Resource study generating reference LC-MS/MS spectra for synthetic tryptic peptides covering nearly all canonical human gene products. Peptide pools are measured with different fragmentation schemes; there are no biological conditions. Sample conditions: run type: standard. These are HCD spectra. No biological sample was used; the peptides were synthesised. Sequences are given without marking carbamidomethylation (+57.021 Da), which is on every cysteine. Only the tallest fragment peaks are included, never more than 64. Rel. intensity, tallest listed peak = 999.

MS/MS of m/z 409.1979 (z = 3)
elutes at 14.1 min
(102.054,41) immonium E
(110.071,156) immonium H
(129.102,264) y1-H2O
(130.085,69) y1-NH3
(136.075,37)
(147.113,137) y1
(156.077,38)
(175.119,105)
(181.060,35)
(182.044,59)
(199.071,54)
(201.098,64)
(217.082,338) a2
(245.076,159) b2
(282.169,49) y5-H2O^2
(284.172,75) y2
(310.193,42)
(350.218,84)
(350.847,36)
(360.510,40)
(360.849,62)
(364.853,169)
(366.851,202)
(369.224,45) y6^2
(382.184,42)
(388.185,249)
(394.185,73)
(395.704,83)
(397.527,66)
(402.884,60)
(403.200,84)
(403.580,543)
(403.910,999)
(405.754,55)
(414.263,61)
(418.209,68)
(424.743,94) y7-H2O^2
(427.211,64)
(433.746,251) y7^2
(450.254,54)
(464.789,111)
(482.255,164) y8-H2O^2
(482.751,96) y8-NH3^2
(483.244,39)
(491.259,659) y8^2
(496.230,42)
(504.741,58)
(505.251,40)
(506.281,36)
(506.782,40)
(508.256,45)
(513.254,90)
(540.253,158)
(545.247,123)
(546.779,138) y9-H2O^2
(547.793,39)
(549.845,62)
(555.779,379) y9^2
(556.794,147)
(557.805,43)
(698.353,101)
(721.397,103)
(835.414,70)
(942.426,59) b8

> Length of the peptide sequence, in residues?
10 residues in total.

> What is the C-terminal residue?
Lysine, symbol K.

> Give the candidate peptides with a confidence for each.
1. DEDERSPLHK: almost certain